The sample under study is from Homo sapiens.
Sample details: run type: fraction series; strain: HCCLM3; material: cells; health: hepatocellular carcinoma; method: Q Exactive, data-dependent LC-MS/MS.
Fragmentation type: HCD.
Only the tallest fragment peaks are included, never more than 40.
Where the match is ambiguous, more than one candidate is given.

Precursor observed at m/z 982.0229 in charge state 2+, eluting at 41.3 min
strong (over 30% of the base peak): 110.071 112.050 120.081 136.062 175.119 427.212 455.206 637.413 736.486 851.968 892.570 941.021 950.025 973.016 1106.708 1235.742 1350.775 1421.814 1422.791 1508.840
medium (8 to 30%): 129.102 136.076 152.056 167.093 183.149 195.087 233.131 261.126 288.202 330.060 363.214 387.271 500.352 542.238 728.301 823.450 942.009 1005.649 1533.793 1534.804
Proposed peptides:
  M[+15.9949]LGHSADETIGVVHLVLR [almost certain, 99%]
PTMs: oxidation on M1 | Molecular formula: C85H143N25O26S | Matched intensity: 69% | Bond coverage: 15 of 17 | From protein: E3 ubiquitin-protein ligase RNF213 (RNF213, Q63HN8) | Position in protein: 4630-4647 | Protein's organism: Homo sapiens | Precursor neutral mass: 1962.031 Da
Assignments:
175.119 y1
288.202 y2
387.271 y3
500.352 y4
637.413 y5
736.486 y6
892.570 y8
1005.649 y9
1106.708 y10
1235.742 y11
1350.775 y12
1421.814 y13
1508.840 y14
823.450 y15^2
851.968 y16^2
261.126 b2
455.206 b4
542.238 b5
728.301 b7
233.131 a2
427.212 a4
950.025 p-CH4SO^2
973.016 p-H2O^2
167.093 GH-CO internal
195.087 GH internal
110.071 H immonium